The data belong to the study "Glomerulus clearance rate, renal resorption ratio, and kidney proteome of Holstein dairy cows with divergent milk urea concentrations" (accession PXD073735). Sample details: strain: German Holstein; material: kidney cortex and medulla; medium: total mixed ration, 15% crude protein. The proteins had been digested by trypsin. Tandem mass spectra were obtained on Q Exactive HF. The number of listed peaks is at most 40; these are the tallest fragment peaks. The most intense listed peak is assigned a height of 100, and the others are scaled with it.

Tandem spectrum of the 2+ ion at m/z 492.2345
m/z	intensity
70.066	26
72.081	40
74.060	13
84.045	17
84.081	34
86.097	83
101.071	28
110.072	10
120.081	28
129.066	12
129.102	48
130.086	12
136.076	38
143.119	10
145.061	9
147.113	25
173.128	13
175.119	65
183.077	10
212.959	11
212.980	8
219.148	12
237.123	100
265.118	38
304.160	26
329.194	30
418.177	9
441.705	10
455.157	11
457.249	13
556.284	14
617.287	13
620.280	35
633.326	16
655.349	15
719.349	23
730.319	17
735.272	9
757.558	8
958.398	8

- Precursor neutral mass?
  In daltons, 982.454, from (m/z − 1.00728) × 2.

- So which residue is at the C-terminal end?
  Arginine [R].

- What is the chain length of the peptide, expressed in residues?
  The peptide is 9 residues long.

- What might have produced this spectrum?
  TYVGSM(+15.99)PGR 0.99

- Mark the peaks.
  70.066 immonium P, 72.081 immonium V, 74.060 a1, 136.076 immonium Y, 145.061 internal GS, 175.119 y1, 237.123 a2, 265.118 b2, 329.194 y3, 441.705 y8 2+, 556.284 y6-CH4SO, 620.280 y6, 655.349 y7-CH4SO, 719.349 y7

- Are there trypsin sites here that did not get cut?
  None present.

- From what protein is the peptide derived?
  Lon protease homolog 2, peroxisomal (LONP2, Q3SX23), residues 416 to 424.